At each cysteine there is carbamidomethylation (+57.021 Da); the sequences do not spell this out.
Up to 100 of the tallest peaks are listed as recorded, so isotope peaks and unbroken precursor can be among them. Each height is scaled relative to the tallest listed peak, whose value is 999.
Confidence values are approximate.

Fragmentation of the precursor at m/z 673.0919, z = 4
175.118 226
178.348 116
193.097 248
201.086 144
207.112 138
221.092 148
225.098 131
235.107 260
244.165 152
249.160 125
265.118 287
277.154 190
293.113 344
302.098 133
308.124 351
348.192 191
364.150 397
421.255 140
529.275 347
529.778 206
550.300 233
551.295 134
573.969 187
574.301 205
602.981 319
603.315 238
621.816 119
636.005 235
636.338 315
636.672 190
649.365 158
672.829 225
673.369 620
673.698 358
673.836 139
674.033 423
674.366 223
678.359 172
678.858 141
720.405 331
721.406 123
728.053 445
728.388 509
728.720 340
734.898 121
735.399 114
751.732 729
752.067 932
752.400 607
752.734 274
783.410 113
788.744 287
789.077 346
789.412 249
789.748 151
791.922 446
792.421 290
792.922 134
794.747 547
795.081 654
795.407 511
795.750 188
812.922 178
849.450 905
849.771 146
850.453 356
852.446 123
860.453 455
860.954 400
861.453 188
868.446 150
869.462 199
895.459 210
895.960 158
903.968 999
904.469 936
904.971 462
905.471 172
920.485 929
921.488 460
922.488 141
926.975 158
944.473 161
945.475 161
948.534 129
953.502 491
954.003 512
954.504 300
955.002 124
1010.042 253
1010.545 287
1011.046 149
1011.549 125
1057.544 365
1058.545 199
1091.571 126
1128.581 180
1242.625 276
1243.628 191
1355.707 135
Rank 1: SGYEAYLVSHNLLNAHAEAVEVFR
Assignment confidence: near certain, 99%
PTMs: none
Molecular formula: C121H181N33O37
Backbone bonds with an ion: 20 of 23
Neutral mass: 2688.338 Da
Peak annotations: 175.118 y1 | 421.255 y3 | 550.300 y4 | 649.365 y5 | 720.405 y6 | 849.450 y7 | 920.485 y8 | 1057.544 y9 | 529.275 y9^2 | 1128.581 y10 | 1242.625 y11 | 621.816 y11^2 | 1355.707 y12 | 678.359 y12^2 | 734.898 y13^2 | 791.922 y14^2 | 860.453 y15^2 | 573.969 y15^3 | 903.968 y16^2 | 602.981 y16^3 | 953.502 y17^2 | 636.005 y17^3 | 1010.042 y18^2 | 1091.571 y19^2 | 728.053 y19^3 | 751.732 y20^3 | 794.747 y21^3 | 308.124 b3 | 783.410 y14-NH3^2 | 895.459 y16-NH3^2 | 193.097 internal GY-CO | 201.086 internal EA | 207.112 internal AY-CO | 221.092 internal GY | 225.098 internal SH | 235.107 internal AY | 249.160 internal YL-CO | 265.118 internal YE-CO | 277.154 internal YL | 293.113 internal YE | 348.192 internal AYL | 364.150 internal YEA | 529.778 y9^2 M+1 | 574.301 y15^3 M+1 | 603.315 y16^3 M+1 | 636.338 y17^3 M+1 | 636.672 y17^3 M+2 | 678.858 y12^2 M+1 | 721.406 y6 M+1 | 728.388 y19^3 M+1 | 728.720 y19^3 M+2 | 735.399 y13^2 M+1 | 752.067 y20^3 M+1 | 752.400 y20^3 M+2 | 752.734 y20^3 M+3 | 792.421 y14^2 M+1 | 792.922 y14^2 M+2 | 795.081 y21^3 M+1 | 850.453 y7 M+1 | 860.954 y15^2 M+1 | 861.453 y15^2 M+2 | 895.960 y16-NH3^2 M+1 | 904.469 y16^2 M+1 | 904.971 y16^2 M+2 | 905.471 y16^2 M+3 | 921.488 y8 M+1 | 922.488 y8 M+2 | 954.003 y17^2 M+1 | 954.504 y17^2 M+2 | 955.002 y17^2 M+3 | 1010.545 y18^2 M+1 | 1011.046 y18^2 M+2 | 1011.549 y18^2 M+3 | 1058.545 y9 M+1 | 1243.628 y11 M+1

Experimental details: Source species: Arabidopsis thaliana. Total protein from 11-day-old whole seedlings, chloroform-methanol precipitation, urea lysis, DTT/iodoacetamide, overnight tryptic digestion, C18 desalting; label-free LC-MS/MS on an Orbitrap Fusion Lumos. Conditions of this sample: material: whole seedlings; time: 11 days old. Proteolysis: trypsin. The instrument in this experiment was Orbitrap Fusion Lumos; ions were fragmented by HCD.